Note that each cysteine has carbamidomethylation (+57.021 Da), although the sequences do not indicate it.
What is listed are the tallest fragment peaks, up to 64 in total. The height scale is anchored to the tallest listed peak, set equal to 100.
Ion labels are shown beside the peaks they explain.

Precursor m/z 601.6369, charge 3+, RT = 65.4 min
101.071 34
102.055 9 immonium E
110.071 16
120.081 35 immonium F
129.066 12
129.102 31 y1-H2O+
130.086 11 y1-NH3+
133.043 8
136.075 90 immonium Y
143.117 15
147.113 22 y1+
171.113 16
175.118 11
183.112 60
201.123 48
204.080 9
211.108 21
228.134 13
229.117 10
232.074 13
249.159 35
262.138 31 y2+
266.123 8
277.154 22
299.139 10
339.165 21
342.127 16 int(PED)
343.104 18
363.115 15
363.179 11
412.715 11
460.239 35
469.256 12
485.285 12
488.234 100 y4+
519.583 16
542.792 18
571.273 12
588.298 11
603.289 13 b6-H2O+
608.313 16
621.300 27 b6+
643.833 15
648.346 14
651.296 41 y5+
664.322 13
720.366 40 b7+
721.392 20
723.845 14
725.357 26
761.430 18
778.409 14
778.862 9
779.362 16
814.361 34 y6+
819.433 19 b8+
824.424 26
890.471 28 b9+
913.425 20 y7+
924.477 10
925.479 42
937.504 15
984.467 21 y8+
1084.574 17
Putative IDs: {"KFSGNSVVAVYYPEDK": "firm"}
Mods: none
Formula: C83H123N19O26
Calculated monoisotopic mass: 1801.8887 Da
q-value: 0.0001
Precursor neutral mass: 1801.889 Da

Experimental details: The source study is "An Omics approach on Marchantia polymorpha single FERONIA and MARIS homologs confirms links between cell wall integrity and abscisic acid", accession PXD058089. Sample: Marchantia polymorpha. The sample: run type: fraction series; material: thallus with rhizoids; pooled conditions: Tak-1, Tak-2, Mpfer-1, Mpmri-1; extract: strong cation exchange fractionation; fraction: SCX fraction 8. Digest: trypsin. The instrument in this experiment was Q Exactive Plus; ions were fragmented by HCD.